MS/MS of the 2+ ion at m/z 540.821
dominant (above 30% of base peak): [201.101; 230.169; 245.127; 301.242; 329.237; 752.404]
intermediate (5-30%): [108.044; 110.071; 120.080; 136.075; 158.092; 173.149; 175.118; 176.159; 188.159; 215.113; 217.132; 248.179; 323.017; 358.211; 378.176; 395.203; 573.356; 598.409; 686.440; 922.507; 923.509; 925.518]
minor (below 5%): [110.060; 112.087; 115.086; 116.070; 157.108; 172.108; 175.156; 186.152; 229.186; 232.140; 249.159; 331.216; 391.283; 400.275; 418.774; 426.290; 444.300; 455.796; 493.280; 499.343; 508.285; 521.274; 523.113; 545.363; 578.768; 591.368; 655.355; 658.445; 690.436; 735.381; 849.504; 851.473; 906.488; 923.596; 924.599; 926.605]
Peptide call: [TMT6plex]-VPFIYGR (99%)
Theoretical neutral mass: 1079.6331 Da | Matched intensity: 71% | Species: Mus musculus
What each peak is:
175.12,y1
232.14,y2
395.20,y3
508.29,y4
655.36,y5
752.40,y6
329.24,b1
426.29,b2
573.36,b3
686.44,b4
849.50,b5
157.11,y1-H2O
158.09,y1-NH3
215.11,y2-NH3
378.18,y3-NH3
735.38,y6-NH3
301.24,a1
545.36,a3
658.45,a4
217.13,int(PF-CO)
245.13,int(PF)
358.21,int(PFI)
521.27,int(PFIY)
112.09,Imm-R-NH3
120.08,Imm-F
136.08,Imm-Y
230.17,whole tag

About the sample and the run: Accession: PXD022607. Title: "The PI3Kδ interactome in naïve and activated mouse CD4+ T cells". Taxon: Mus musculus. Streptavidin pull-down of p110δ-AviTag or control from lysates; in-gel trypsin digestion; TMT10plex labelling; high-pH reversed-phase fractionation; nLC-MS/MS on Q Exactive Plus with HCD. The sample: material: CD4+ T cell blasts; extract: streptavidin affinity purification; mixed: p110δ-AviTag vs control pull-down, unstimulated vs TCR-stimulated. Proteolytic enzyme: trypsin. The measurements used Q Exactive Plus as the mass spectrometer and HCD for fragmentation.